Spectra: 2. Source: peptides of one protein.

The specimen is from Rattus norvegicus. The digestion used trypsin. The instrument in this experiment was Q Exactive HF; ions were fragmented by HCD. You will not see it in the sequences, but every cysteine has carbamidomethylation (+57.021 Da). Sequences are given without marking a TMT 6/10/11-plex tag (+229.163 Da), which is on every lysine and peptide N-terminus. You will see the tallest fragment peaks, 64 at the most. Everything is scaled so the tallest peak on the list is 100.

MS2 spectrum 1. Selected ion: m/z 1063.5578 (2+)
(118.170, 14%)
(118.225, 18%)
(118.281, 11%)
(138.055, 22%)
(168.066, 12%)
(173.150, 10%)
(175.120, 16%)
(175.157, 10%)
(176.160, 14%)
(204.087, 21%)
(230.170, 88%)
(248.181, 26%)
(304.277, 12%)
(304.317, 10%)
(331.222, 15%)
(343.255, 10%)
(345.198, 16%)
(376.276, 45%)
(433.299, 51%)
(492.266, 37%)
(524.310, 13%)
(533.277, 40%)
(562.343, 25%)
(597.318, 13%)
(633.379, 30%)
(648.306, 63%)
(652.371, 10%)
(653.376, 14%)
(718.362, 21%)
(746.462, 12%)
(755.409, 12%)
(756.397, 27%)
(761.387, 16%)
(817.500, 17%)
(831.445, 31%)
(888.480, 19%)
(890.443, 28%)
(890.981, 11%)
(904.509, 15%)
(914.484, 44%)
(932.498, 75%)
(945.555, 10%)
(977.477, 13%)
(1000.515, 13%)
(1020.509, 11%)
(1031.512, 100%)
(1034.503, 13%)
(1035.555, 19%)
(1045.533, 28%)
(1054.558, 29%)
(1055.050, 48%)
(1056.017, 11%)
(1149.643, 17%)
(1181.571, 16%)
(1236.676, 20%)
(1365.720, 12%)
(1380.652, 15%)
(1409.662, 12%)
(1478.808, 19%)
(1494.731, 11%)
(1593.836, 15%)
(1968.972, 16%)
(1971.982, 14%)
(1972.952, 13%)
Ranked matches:
  TSDDIESGFQALAEGK 99%
Fragment assignments:
- 376.276: y1 +K
- 433.299: y2 +G
- 562.343: y3 +E
- 633.379: y4 +A
- 746.462: y5 +L
- 817.500: y6 +A
- 945.555: y7 +Q
- 1149.643: y9 +GF
- 1236.676: y10 +S
- 1365.720: y11 +E
- 1478.808: y12 +I
- 1593.836: y13 +D
- 331.222: b1 +T
- 533.277: b3 +SD
- 648.306: b4 +D
- 761.387: b5 +I
- 890.443: b6 +E
- 977.477: b7 +S
- 1034.503: b8 +G
- 1181.571: b9 +F
- 1380.652: b11 +QA
- 1054.558: parent-H2O²⁺
- 1055.050: parent-NH3²⁺
- 230.170: tag ion

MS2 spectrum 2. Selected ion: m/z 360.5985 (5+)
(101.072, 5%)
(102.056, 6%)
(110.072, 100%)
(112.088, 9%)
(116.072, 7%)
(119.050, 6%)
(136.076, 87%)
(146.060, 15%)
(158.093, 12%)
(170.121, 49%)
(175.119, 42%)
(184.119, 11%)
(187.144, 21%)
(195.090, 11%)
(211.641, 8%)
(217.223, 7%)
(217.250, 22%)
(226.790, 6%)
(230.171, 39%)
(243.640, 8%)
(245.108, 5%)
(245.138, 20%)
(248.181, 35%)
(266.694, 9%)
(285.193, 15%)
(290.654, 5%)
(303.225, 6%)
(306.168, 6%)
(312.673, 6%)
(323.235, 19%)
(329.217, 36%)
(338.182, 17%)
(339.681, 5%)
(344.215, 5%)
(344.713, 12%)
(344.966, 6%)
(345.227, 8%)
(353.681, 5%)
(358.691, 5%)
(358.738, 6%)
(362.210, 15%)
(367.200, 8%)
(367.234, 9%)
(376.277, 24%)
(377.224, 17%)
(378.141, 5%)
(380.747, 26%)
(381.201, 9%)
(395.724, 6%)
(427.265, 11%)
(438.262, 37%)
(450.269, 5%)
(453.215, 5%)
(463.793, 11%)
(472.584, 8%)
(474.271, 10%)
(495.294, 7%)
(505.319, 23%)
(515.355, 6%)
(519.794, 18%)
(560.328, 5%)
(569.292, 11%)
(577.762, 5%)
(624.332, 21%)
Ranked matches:
  HQEHYDDIKR 99%
Fragment assignments:
- 175.119: y1 +R
- 266.694: y2²⁺ +K
- 323.235: y3²⁺ +I
- 380.747: y4²⁺ +D
- 438.262: y5²⁺ +D
- 519.794: y6²⁺ +Y
- 367.234: b1 +H
- 184.119: b1²⁺
- 495.294: b2 +Q
- 624.332: b3 +E
- 312.673: b3²⁺
- 381.201: b4²⁺ +H
- 577.762: b7²⁺ +YDD
- 158.093: y1-NH3
- 515.355: y2-NH3
- 101.072: imm(Q)
- 102.056: imm(E)
- 110.072: imm(H)
- 112.088: imm(R-NH3)
- 136.076: imm(Y)
- 230.171: tag ion

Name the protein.
Spectrin alpha chain, erythrocytic 1 (Spta1, D4A678).